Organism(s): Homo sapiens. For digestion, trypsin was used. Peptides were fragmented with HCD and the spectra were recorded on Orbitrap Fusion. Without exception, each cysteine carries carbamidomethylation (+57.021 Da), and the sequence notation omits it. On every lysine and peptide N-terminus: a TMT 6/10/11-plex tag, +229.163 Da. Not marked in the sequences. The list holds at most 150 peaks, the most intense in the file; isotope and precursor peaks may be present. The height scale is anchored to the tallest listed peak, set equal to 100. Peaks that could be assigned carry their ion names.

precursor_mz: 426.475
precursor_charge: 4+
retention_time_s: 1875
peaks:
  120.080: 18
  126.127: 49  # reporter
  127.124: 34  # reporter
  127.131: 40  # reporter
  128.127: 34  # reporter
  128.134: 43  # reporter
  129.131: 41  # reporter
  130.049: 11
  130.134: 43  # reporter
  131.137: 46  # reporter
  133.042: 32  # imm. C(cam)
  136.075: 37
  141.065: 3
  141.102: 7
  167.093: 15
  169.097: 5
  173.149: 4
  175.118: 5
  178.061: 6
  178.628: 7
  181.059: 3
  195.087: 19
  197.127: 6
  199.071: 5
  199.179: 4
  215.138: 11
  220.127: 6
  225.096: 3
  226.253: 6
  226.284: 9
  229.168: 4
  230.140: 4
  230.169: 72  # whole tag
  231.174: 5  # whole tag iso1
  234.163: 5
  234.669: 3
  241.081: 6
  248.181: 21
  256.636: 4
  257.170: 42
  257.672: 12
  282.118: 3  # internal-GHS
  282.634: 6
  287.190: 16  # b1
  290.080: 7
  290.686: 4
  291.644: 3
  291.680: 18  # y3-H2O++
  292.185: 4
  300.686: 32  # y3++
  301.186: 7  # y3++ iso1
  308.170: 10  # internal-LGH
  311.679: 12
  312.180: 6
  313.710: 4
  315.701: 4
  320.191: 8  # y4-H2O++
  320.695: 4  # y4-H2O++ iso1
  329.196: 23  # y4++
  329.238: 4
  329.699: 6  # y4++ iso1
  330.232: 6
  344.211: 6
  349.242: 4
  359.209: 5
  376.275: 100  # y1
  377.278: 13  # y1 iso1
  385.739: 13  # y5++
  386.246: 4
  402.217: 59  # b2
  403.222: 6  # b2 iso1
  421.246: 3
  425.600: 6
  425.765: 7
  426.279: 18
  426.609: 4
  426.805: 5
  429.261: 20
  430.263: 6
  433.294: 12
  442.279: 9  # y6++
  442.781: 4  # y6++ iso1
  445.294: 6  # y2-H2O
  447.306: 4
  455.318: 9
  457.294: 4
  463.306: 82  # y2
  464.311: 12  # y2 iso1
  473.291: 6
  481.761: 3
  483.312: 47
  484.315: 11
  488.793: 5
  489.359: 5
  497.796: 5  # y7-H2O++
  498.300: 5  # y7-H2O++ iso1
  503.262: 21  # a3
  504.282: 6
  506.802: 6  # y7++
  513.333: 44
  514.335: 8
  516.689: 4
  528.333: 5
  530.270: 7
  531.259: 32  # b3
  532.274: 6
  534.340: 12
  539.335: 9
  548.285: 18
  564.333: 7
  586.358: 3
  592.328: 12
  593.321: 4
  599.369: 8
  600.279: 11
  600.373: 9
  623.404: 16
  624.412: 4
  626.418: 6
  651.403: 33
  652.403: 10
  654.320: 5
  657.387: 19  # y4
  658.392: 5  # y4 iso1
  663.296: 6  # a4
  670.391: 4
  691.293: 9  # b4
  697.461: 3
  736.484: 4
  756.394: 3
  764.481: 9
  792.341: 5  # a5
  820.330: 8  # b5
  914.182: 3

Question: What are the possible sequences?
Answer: GDECELLGHSK
Confidence: 0.99
Competing matches: none